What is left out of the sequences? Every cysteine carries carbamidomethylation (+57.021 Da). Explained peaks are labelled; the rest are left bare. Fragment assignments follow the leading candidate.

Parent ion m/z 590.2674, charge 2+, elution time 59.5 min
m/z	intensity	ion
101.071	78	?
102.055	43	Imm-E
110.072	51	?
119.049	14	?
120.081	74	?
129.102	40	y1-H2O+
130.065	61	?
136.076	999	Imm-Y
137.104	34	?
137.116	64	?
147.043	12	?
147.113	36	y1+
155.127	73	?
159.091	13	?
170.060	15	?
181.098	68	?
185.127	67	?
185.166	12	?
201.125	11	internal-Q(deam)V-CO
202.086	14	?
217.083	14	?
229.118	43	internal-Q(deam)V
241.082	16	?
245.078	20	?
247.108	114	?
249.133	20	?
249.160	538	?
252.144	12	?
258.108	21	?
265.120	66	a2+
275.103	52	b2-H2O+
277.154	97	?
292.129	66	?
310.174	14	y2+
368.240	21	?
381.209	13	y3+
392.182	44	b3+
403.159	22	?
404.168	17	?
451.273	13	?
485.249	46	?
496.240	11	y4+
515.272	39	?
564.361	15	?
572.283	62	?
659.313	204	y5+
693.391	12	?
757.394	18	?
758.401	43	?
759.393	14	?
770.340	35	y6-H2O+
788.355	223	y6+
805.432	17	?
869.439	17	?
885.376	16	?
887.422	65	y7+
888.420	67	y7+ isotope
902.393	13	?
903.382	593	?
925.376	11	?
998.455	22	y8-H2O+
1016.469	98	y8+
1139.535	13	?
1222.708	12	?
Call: YQ(deam)VEYDAYK (possible); alternatively YQVEYDAYK picked at isotope +1 (unlikely)
Protein: Transmembrane protein 11, mitochondrial (TMEM11, P17152)
Protein positions: 134-142
Precursor neutral mass: 1178.520 Da

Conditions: The sample was prepared from Homo sapiens. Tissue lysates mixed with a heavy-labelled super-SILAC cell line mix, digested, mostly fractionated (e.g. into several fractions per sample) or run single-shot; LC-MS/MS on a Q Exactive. The proteins underwent trypsin digestion. The technique used to fragment the peptides was HCD.